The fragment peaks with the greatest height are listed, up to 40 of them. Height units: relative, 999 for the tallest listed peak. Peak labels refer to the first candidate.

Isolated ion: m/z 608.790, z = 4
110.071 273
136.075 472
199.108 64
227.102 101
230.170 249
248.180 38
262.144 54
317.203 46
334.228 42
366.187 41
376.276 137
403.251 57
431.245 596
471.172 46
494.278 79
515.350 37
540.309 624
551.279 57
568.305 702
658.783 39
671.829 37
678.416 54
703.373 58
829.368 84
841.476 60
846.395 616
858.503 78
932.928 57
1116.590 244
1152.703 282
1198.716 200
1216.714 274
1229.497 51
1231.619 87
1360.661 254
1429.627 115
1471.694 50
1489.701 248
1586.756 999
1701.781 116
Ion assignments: [(110.071, "imm(H)"), (136.075, "imm(Y)"), (199.108, "int PE-CO"), (227.102, "int PE"), (230.170, "intact tag"), (317.203, "b1"), (366.187, "b4++"), (376.276, "y1"), (403.251, "a2"), (431.245, "b2"), (471.172, "int DPEE"), (494.278, "y5++"), (515.350, "y2-NH3"), (540.309, "a3"), (551.279, "b3-NH3"), (568.305, "b3"), (658.783, "b9++"), (671.829, "y8-H2O++"), (678.416, "y3-NH3"), (829.368, "b5-NH3"), (841.476, "y4-NH3"), (846.395, "b5"), (858.503, "y4"), (932.928, "y12++"), (1116.590, "y6"), (1231.619, "y7"), (1360.661, "y8"), (1471.694, "y9-H2O"), (1489.701, "y9"), (1586.756, "y10"), (1701.781, "y11")]
Sequence: [+229.1629]-SNHYDPEEDEEYYRK[+229.1629]
Match probability: 0.99
Modifications: a TMT 6/10/11-plex tag on the N-terminus and a TMT 6/10/11-plex tag on K15; Formula: C101[13C]8H156N24[15N]2O37; Monoisotopic mass: 2431.1334 Da; Cleavages seen: 12 of 14; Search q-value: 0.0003; Protein: Tight junction protein 1 (TJP1, O97758); Organism: Canis lupus; Observed mass: 2431.131 Da; Order not shown by the fragments: Y12-R14

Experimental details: Source organism: Canis lupus familiaris. Time-resolved APEX2 proximity proteomics of ZO-1 in MDCK-II cells after a calcium switch, to follow how tight junction composition changes during belt assembly. Samples are compared with the calcium-depleted state (time zero) using TMT10plex labelling. The sample: strain: MDCK-II. Enzyme used for proteolysis: trypsin. Measurements were performed with Orbitrap Fusion Lumos as the instrument.